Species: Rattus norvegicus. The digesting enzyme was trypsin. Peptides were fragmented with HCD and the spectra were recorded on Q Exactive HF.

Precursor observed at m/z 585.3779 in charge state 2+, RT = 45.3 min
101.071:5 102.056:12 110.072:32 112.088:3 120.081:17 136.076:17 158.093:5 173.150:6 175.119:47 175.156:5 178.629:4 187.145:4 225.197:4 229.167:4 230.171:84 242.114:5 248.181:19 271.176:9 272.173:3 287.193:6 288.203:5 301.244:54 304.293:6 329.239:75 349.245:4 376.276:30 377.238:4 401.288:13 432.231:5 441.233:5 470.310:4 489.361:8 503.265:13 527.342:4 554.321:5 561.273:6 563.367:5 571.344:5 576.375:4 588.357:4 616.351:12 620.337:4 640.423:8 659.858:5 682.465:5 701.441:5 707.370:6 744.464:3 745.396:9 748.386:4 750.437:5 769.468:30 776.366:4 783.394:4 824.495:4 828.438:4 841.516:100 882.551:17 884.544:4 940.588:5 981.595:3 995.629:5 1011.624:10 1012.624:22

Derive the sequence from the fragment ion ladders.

Charge 2+ and m/z 585.3779 put the neutral mass of the precursor at 1168.741 Da.

The y-ion series, read from the C-terminus, with a start of 19.018 (water plus a proton):
y1 175.119: +156.101 = R
y2 288.203: +113.084 = L/I
y3 401.288: +113.085 = L/I
y? 744.464: +343.176 = a stretch of undetermined residues
y? 841.516: +97.052 = P
Mass difference, last y ion to MH+: 328.23 = V with the terminal +229.16

b ladder, read from the N-terminal end, beginning with a proton (1.007):
b1 329.239: +328.232 = V with the terminal +229.16
b3 527.342: +198.103 = a gap that fits P + T (order open)
b4 640.423: +113.081 = L/I
b5 769.468: +129.045 = E
b6 882.551: +113.083 = L/I
b7 995.629: +113.078 = L/I
Spacing between the final b ion and MH+ minus water: 156.11 = R

From b 527.342, y 744.464 and the neutral mass: 101.05 = T

The matched sequence, [+229.1629]-VPTLEIIR, has a theoretical mass of 1168.738 Da. The masses do not tell L from I, so that choice is not read from the ladders.

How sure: 99%
Marked peaks:
102.056	immonium E
112.088	immonium R-NH3
158.093	y1-NH3
175.119	y1
230.171	tag ion
271.176	y2-NH3
288.203	y2
301.244	a1
329.239	b1
401.288	y3
441.233	int. PTLE
527.342	b3
554.321	int. PTLEI
576.375	parent-H2O(2+)
640.423	b4
744.464	y6
769.468	b5
824.495	y7-NH3
841.516	y7
882.551	b6
995.629	b7